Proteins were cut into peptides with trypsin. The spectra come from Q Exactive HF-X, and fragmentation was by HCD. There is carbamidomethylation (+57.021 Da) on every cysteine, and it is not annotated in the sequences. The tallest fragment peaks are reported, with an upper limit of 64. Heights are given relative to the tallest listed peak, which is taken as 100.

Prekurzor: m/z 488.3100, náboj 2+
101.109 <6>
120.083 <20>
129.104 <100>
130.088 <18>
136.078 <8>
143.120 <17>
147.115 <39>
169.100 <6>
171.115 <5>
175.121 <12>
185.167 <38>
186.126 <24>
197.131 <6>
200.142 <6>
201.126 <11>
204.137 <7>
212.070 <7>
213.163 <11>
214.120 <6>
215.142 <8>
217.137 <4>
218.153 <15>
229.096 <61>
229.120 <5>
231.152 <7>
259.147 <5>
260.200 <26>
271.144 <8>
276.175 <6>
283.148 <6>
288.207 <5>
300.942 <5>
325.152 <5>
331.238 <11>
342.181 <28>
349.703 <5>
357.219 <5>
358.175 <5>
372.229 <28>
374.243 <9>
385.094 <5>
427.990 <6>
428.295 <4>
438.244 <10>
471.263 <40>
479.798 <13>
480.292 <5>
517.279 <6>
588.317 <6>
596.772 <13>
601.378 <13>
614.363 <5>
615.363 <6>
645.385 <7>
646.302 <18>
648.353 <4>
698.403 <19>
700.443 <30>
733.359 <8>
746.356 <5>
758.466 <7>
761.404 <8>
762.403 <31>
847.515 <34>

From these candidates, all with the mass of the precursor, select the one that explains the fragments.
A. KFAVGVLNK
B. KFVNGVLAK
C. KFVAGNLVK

The answer is B.

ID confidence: 0.99
Fragment annotation: a1 (101.109), imm. F (120.083), y1-H2O (129.104), y1-NH3 (130.088), y1 (147.115), y2-H2O (200.142), y2-NH3 (201.126), y2 (218.153), b2-NH3 (259.147), internal VNG (271.144), b2 (276.175), y3 (331.238), parent-NH3++ (479.798), y6 (601.378), b6 (645.385), y7 (700.443), b7 (758.466), y8 (847.515)